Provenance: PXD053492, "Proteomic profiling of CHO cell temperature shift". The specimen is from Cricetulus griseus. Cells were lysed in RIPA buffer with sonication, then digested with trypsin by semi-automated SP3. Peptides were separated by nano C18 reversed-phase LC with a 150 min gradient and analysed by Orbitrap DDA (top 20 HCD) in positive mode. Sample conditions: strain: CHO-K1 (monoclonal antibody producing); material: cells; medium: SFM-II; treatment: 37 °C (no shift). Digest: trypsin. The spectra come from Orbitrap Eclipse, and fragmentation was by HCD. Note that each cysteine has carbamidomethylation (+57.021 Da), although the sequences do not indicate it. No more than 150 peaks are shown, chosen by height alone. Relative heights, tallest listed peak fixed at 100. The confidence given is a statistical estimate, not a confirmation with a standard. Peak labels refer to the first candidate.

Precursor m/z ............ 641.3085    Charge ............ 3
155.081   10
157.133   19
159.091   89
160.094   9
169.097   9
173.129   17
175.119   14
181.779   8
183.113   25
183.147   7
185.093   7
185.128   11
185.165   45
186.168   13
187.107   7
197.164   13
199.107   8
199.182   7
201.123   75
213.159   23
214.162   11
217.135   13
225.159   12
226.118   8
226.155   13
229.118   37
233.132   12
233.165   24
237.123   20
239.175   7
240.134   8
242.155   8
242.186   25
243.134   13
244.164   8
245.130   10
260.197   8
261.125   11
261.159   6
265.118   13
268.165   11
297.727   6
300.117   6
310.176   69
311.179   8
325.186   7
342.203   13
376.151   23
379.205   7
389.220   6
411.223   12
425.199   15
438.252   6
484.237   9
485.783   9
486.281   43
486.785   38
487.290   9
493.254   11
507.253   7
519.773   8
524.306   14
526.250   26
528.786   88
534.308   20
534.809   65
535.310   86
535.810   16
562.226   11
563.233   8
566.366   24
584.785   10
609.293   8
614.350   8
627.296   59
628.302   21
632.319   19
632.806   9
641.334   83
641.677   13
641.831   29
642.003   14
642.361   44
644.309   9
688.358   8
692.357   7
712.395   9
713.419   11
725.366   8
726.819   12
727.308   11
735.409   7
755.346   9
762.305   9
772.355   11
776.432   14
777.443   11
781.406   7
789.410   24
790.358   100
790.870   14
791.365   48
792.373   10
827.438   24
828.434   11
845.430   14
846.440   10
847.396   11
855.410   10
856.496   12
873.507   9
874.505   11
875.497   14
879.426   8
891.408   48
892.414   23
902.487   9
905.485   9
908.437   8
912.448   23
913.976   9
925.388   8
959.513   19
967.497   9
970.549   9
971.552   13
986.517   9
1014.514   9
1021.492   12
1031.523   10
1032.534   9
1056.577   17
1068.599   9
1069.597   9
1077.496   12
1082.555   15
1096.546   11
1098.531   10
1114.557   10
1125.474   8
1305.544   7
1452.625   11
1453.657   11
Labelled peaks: 159.091: imm. W, 160.094: imm. W+i, 201.123: a2, 229.118: b2, 310.176: y2, 311.179: y2+i, 342.203: b3, 376.151: int(PYD), 389.220: int(KPY), 425.199: y3, 507.253: b8-H2O^2, 526.250: y4, 562.226: int(PYDW), 563.233: int(PYDW)+i, 609.293: y5-H2O, 627.296: y5, 628.302: y5+i, 712.395: b6-H2O, 726.819: y11^2, 772.355: y6-H2O, 790.358: y6, 790.870: y12^2, 791.365: y6+i, 792.373: y6+2i, 827.438: b7-H2O, 828.434: b7-H2O+i, 845.430: b7, 846.440: b7+i, 847.396: y13^2, 891.408: y7, 892.414: y7+i, 1031.523: b8, 1032.534: b8+i, 1077.496: y8, 1114.557: b9-H2O, 1452.625: y11
Call: EVLKPYDWTYTTDYK (confidence 99%)
Mods: none; Calculated mass: 1920.9145 Da; Precursor error: -5.7 ppm; Backbone bonds with an ion: 10 of 14; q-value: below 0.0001; Residues whose order the peaks leave open: E1-V2, P5-D7, Y14-K15